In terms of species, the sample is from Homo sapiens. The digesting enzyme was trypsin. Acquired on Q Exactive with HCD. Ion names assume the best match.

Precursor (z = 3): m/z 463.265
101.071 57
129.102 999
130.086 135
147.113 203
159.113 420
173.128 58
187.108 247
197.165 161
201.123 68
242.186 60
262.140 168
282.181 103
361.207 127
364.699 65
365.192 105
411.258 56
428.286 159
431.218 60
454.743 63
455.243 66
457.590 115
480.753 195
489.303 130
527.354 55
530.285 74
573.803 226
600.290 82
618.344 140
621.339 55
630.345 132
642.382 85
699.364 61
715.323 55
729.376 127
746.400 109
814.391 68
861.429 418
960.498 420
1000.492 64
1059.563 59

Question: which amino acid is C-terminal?
Residue: lysine (K).

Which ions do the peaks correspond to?
147.113 y1 | 262.140 y2 | 361.207 y3 | 489.303 y4 | 618.344 y5 | 746.400 y6 | 861.429 y7 | 431.218 y7 2+ | 960.498 y8 | 480.753 y8 2+ | 1059.563 y9 | 530.285 y9 2+ | 573.803 y10 2+ | 630.345 y11 2+ | 242.186 b2 | 428.286 b4 | 527.354 b5 | 642.382 b6 | 621.339 b11 2+ | 129.102 y1-H2O | 130.086 y1-NH3 | 729.376 y6-NH3 | 364.699 y6-H2O 2+ | 365.192 y6-NH3 2+ | 411.258 b4-NH3 | 457.590 parent-NH3 3+ | 159.113 int SV-CO | 173.128 int LS-CO | 187.108 int SV | 201.123 int LS | 101.071 immonium Q

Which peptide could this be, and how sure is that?
KLSVVDQEKVDK, probability 0.99

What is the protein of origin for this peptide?
Beta-enolase (ENO3, P13929), residues 81 to 92.